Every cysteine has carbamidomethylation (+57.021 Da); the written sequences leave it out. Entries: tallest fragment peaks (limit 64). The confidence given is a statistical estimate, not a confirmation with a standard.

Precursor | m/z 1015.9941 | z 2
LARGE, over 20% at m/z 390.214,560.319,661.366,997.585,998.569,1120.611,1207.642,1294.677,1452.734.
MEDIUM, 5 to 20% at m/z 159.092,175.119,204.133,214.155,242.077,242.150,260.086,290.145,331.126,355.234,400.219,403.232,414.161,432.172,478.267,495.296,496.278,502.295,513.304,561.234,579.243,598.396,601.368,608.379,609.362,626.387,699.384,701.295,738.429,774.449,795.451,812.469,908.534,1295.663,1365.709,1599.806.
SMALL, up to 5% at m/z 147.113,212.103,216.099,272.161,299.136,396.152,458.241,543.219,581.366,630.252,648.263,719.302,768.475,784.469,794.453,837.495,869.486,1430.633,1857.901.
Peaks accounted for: 175.119 = y1; 216.099 = int. SGA; 242.077 = b3-H2O; 260.086 = b3; 290.145 = y2; 331.126 = b4; 403.232 = y3; 414.161 = b5-H2O; 432.172 = b5; 502.295 = y4; 561.234 = b6-H2O; 579.243 = b6; 601.368 = y5; 648.263 = b7-H2O; 719.302 = b8-H2O; 738.429 = y6; 837.495 = y7; 908.534 = y8; 1120.611 = y10; 1207.642 = y11; 1294.677 = y12; 1365.709 = y13; 1430.633 = b15; 1452.734 = y14; 1599.806 = y15
Best candidate: DSGATFSASSPDAVHVVLDR
Conf.: 99%
Chemical formula: C86H135N25O32 | Error: +1.6 ppm | Cleavages seen: 16 of 19 | Protein match: Glutamine amidotransferase-like class 1 domain-containing protein 1 (GATD1, H0ZBT8) | Residues: 173-192 | Taxon: Taeniopygia guttata

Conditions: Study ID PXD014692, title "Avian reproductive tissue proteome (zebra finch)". Sample source (organism): Taeniopygia guttata. The study characterises the germline-restricted chromosome (GRC) of the zebra finch and tests whether GRC-linked gene paralogs are translated. Testes from seven males and ovaries from two females were analysed by gel-fractionated shotgun proteomics, searching for peptides specific to GRC-linked versus autosomal paralogs. Sample conditions: run type: fraction series; extract: RIPA buffer protein extract, SDS-PAGE in-gel tryptic digest. Proteolysis was carried out with trypsin. The mass spectrometer used was Q Exactive, with HCD as the fragmentation method.